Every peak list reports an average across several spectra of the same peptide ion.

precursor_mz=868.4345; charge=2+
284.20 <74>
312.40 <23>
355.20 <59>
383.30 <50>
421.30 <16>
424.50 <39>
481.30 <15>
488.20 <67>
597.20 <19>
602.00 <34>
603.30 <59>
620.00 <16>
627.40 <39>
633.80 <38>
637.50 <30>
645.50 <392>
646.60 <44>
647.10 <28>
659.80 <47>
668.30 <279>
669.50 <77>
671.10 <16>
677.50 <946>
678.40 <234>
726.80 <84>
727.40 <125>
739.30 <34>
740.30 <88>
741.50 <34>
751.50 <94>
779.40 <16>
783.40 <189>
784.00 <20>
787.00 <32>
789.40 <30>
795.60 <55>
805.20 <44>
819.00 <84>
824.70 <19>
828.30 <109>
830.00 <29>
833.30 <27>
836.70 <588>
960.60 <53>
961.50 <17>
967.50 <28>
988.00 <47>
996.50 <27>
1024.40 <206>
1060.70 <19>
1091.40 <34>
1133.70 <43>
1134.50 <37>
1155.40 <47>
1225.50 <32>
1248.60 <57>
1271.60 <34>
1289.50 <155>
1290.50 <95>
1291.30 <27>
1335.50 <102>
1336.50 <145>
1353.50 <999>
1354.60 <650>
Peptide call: VALVPTMGNLHDGHM[Oxidation]K
Reliability: secure, 99%
Mods: oxidation on M15
Molecular formula: C74H122N22O22S2
Monoisotopic mass: 1734.8545 Da
Matched intensity: 61%
Protein: Pantothenate synthetase (panC, P31663)
Protein's organism: Escherichia coli
Peak labels: b3 at 284.20, a4 at 355.20, b4 at 383.30, y4 at 488.20, y5 at 603.30, y12-H2O^2+ at 668.30, y12^2+ at 677.50, y13^2+ at 726.80, y6 at 740.30, b8-H2O at 751.50, y14^2+ at 783.40, y15^2+ at 819.00, y8 at 967.50, b10 at 996.50, y9 at 1024.40, b11 at 1133.70, b11 M+1 at 1134.50, y10 at 1155.40, b12 at 1248.60, y12-H2O at 1335.50, y12-NH3 at 1336.50, y12 at 1353.50, y12 M+1 at 1354.60

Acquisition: The sample comes from Escherichia coli. Fragmentation was carried out by CID. Fragments were measured at unit resolution, so match them within 0.5 m/z.